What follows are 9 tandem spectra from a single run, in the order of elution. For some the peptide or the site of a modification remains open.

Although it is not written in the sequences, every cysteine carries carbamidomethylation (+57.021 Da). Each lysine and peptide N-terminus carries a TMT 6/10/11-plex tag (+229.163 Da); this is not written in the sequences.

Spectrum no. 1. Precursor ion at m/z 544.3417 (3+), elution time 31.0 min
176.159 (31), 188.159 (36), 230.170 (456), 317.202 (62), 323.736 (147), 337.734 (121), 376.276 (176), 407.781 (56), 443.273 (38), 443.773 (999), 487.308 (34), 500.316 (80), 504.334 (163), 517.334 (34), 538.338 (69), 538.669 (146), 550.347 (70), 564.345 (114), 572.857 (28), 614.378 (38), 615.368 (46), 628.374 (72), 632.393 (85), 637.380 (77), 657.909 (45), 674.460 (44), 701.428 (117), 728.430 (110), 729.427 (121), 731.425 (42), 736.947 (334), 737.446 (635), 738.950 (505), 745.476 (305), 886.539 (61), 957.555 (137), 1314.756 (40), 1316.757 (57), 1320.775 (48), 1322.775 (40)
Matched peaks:
- 376.28: y1
- 504.33: y2
- 632.39: y3
- 745.48: y4
- 957.56: y6
- 657.91: y7++
- 317.20: b1
- 674.46: b2
- 337.73: b2++
- 886.54: b4
- 443.77: b4++
- 500.32: b5++
- 564.35: b6++
- 628.37: b7++
- 487.31: y2-NH3
- 614.38: y3-H2O
- 615.37: y3-NH3
- 538.34: precursor-H2O+++
- 538.67: precursor-NH3+++
- 230.17: intact tag
ID: SKPDLQQK [99%]
Mods: only the fixed ones
Backbone bonds with an ion: 6 of 7
Termini: one end was not made by the enzyme

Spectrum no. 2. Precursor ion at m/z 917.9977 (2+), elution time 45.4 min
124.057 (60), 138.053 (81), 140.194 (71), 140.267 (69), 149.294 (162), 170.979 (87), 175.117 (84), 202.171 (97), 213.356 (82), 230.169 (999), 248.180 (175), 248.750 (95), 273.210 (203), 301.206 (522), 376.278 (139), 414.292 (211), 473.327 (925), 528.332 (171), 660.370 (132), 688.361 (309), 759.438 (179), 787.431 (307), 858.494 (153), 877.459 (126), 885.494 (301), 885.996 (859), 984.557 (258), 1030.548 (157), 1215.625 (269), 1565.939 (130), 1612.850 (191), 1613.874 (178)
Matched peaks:
- 376.28: y1
- 473.33: y2
- 301.21: b1
- 414.29: b2
- 528.33: b3
- 688.36: b4
- 787.43: b5
- 1030.55: b8
- 1215.63: b10
- 885.49: y7-CH4SO
- 984.56: y8-CH4SO
- 273.21: a1
- 660.37: a4
- 759.44: a5
- 886.00: precursor-CH4SO++
- 230.17: intact tag
ID: ALNCVVGSQGM[+15.9949]PK [99%]
Mods: oxidation on M11
Backbone bonds with an ion: 9 of 12
Termini: one end was not made by the enzyme

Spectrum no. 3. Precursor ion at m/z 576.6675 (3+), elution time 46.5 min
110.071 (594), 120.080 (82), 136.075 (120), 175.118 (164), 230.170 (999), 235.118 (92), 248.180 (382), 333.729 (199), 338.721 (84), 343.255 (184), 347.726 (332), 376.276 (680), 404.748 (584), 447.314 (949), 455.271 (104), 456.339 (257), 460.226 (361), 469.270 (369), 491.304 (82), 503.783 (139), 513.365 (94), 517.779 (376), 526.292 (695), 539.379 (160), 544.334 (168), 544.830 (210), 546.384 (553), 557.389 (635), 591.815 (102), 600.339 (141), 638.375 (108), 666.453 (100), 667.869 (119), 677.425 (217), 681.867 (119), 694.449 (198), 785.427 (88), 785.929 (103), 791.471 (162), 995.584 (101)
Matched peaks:
- 376.28: y1
- 447.31: y2
- 546.38: y3
- 677.43: y4
- 791.47: y5
- 517.78: y7++
- 343.26: b1
- 456.34: b2
- 557.39: b3
- 694.45: b4
- 347.73: b4++
- 404.75: b5++
- 469.27: b6++
- 526.29: b7++
- 591.82: b8++
- 539.38: b3-H2O
- 338.72: b4-H2O++
- 666.45: a4
- 110.07: immonium H
- 230.17: intact tag
ID: LLTHNENMVAK [99%]
Mods: only the fixed ones
Backbone bonds with an ion: 10 of 10
Termini: one end was not made by the enzyme

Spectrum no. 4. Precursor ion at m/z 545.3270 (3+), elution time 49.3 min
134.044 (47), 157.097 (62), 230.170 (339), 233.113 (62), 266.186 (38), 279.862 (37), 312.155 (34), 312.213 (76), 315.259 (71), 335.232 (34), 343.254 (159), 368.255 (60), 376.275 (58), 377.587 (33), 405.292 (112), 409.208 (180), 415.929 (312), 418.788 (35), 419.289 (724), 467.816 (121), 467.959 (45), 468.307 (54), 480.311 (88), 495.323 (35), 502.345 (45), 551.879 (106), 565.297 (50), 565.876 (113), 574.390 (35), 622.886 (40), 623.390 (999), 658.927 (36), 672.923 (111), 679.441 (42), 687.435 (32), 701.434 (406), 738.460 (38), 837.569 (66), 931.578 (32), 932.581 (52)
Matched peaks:
- 134.04: y1
- 233.11: y2
- 343.25: b1
- 480.31: b2
- 837.57: b3
- 419.29: b3++
- 467.82: b4++
- 565.88: b6++
- 623.39: b7++
- 672.92: b8++
- 701.43: b9++
- 315.26: a1
- 157.10: internal VG
- 312.16: internal PVD
- 409.21: internal PPVD
- 495.32: internal HK
- 565.30: internal PPVDVG
- 230.17: intact tag
ID: LHKPPVDVGVD [99%]
Mods: only the fixed ones
Backbone bonds with an ion: 9 of 10
Species: Mus musculus
Termini: one end was not made by the enzyme

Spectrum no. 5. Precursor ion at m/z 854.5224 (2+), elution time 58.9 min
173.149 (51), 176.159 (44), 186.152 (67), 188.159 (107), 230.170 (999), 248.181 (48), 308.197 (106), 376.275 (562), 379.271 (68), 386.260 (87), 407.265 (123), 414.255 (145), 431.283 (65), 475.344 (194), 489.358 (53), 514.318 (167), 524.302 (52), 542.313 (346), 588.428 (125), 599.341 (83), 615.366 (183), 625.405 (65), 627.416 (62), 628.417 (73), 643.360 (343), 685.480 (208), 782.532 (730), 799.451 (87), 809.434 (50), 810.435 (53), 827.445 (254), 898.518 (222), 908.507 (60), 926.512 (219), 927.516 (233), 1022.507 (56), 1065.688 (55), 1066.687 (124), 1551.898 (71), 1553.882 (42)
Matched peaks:
- 376.28: y1
- 475.34: y2
- 588.43: y3
- 685.48: y4
- 782.53: y5
- 1065.69: y8
- 414.26: b2
- 542.31: b3
- 643.36: b4
- 827.45: b6
- 926.51: b7
- 524.30: b3-H2O
- 809.43: b6-H2O
- 908.51: b7-H2O
- 386.26: a2
- 514.32: a3
- 615.37: a4
- 799.45: a6
- 898.52: a7
- 308.20: internal PPL
- 407.27: internal VPPL
- 230.17: intact tag
- 927.52: b7 M+1
ID: PSQTPSVPPLVK [99%]
Mods: only the fixed ones
Backbone bonds with an ion: 9 of 11
Species: Mus musculus

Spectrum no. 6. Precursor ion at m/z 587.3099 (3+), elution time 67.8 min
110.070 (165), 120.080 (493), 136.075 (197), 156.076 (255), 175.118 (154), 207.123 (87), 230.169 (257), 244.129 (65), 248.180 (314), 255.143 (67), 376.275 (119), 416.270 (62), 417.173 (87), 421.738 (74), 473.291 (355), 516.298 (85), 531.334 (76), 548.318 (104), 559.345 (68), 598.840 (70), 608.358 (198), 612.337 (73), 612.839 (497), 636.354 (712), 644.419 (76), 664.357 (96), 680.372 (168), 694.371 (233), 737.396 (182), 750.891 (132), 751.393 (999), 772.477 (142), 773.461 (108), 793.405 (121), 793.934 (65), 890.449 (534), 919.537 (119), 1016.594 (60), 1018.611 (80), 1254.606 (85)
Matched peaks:
- 175.12: y1
- 664.36: y4
- 793.41: y5
- 890.45: y6
- 416.27: b2
- 473.29: b3
- 636.35: b4
- 608.36: a4
- 417.17: internal PEW[+3.9949]
- 110.07: immonium H
- 136.08: immonium Y
- 230.17: intact tag
ID: SVGYPHPEW[+3.9949]IWR [45%]; or SVGYPHPEWIW[+3.9949]R [45%]
Species: Mus musculus

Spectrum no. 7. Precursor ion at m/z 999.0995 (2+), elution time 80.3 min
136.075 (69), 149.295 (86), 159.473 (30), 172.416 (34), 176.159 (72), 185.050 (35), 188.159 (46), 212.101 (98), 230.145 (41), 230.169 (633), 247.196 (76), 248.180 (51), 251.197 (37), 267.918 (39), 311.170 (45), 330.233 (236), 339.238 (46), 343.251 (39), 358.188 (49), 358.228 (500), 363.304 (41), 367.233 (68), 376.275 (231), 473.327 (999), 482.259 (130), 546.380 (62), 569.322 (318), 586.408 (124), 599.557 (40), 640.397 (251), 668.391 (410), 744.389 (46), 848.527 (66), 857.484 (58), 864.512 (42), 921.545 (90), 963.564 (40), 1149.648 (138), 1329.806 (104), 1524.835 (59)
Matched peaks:
- 376.28: y1
- 473.33: y2
- 586.41: y3
- 963.56: y6
- 1329.81: y10
- 358.23: b1
- 569.32: b3
- 668.39: b4
- 864.51: b6
- 921.55: b7
- 1149.65: b9
- 1524.84: b12
- 330.23: a1
- 640.40: a4
- 212.10: internal PN
- 311.17: internal PNV
- 367.23: internal PVGI
- 482.26: internal PVGID
- 136.08: immonium Y
- 230.17: intact tag
ID: QPNVPVGIDYVIPK [99%]
Mods: only the fixed ones
Backbone bonds with an ion: 10 of 13
Termini: one end was not made by the enzyme

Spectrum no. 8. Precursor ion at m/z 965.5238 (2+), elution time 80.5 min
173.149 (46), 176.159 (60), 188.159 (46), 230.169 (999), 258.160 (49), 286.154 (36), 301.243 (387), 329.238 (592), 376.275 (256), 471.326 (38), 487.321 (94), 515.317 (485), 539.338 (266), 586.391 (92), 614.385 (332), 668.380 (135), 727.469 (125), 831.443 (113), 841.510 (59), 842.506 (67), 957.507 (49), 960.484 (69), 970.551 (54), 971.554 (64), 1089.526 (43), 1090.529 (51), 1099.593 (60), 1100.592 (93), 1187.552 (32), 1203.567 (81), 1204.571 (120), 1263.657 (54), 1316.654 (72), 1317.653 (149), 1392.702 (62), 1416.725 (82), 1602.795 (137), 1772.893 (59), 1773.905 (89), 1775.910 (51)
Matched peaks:
- 376.28: y1
- 539.34: y2
- 668.38: y3
- 831.44: y4
- 960.48: y5
- 1089.53: y6
- 1203.57: y7
- 1316.65: y8
- 329.24: b1
- 515.32: b2
- 614.39: b3
- 727.47: b4
- 841.51: b5
- 970.55: b6
- 1099.59: b7
- 301.24: a1
- 487.32: a2
- 586.39: a3
- 258.16: internal WV-CO
- 286.15: internal WV
- 230.17: intact tag
- 971.55: b6 M+1
- 1090.53: y6 M+1
ID: VWVLNEEYEYK [99%]
Mods: only the fixed ones
Backbone bonds with an ion: 10 of 10
Species: Mus musculus
Termini: one end was not made by the enzyme

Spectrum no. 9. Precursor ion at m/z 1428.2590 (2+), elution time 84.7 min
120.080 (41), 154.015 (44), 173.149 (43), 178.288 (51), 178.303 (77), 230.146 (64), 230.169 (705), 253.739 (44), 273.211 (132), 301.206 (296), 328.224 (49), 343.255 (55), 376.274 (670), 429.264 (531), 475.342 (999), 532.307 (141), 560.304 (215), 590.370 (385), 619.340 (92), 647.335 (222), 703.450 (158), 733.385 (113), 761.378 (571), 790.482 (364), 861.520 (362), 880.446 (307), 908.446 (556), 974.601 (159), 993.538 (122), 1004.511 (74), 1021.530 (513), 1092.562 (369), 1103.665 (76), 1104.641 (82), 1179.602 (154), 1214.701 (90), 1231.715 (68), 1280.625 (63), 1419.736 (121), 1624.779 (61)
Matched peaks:
- 376.27: y1
- 475.34: y2
- 590.37: y3
- 703.45: y4
- 790.48: y5
- 861.52: y6
- 974.60: y7
- 1231.72: y9
- 301.21: b1
- 429.26: b2
- 560.30: b3
- 647.34: b4
- 761.38: b5
- 908.45: b6
- 1021.53: b7
- 1092.56: b8
- 1179.60: b9
- 1004.51: b7-NH3
- 273.21: a1
- 532.31: a3
- 619.34: a4
- 733.39: a5
- 880.45: a6
- 993.54: a7
- 120.08: immonium F
- 230.17: intact tag
ID: AQMSNFLASTTNQQEIASLDVK selected as M+1 [95%]
Mods: only the fixed ones
Backbone bonds with an ion: 17 of 21

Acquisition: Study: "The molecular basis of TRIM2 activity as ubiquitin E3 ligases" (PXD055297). Organisms in this study: Homo sapiens and Mus musculus. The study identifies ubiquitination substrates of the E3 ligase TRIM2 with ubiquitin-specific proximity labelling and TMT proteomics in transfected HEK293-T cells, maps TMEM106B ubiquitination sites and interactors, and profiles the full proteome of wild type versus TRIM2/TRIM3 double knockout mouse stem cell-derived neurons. The sample: method: TMT isobaric labelling, high pH reversed-phase fractionation, nanoLC-MS/MS DDA; fraction: fraction 3. Cleaved with trypsin. Fragmentation | HCD.